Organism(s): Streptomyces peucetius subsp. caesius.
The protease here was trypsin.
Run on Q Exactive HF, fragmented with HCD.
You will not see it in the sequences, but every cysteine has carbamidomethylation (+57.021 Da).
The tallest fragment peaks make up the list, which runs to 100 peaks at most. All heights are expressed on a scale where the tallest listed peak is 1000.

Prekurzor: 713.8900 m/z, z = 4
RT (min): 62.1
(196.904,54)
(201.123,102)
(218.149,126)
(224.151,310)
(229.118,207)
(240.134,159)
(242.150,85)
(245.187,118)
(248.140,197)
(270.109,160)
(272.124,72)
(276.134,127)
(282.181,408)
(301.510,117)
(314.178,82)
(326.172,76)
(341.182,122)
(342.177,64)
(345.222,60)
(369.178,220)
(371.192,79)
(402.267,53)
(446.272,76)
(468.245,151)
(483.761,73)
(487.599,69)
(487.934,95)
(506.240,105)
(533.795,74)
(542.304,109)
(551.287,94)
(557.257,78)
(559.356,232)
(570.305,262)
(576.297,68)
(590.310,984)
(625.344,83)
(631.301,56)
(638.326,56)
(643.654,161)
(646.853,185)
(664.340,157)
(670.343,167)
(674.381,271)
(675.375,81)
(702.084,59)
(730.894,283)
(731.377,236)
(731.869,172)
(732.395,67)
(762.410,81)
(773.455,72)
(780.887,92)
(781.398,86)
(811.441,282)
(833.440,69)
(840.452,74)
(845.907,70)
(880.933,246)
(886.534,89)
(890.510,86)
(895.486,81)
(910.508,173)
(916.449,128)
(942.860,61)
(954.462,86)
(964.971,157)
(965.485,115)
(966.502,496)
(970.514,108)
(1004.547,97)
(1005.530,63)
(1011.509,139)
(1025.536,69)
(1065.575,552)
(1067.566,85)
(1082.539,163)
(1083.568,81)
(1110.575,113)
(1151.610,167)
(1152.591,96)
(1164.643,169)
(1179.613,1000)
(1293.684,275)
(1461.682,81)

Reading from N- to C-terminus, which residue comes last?
Arginine, written R.

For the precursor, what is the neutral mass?
The m/z less the proton mass (1.00728), all multiplied by 4, is 2851.531 Da.

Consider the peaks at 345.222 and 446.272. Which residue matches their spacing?
Gap: 101.050 | Match: threonine (T) | Residue mass: 101.048

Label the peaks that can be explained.
y3 +GLR	345.222
y4 +T	446.272
y5 +L	559.356
y6 +D	674.381
y7 +H	811.441
y8 +V	910.508
y9 +D	1025.536
y11 +PG	1179.613
y11++	590.310
y12++ +L	646.853
y14++ +PA	730.894
y14+++	487.599
b5	570.305
b9	966.502
b9++	483.761
b10 +V	1065.575
b11 +V	1164.643
b12 +E	1293.684
int EV-CO	201.123
int EV	229.118
int PGD	270.109
int GDV	272.124
int PAL	282.181
int PEV	326.172
int PGDV	369.178
y14+++ 13C	487.934

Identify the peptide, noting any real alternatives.
1. FTALHPEVAVVEVPALPGDVHDLTGLR, 99%

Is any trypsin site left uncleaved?
Missed cleavages: none.

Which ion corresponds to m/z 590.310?
The peak at m/z 590.310 is the ion y11++, which here means the last 11 residues (PGDVHDLTGLR), charge 2+.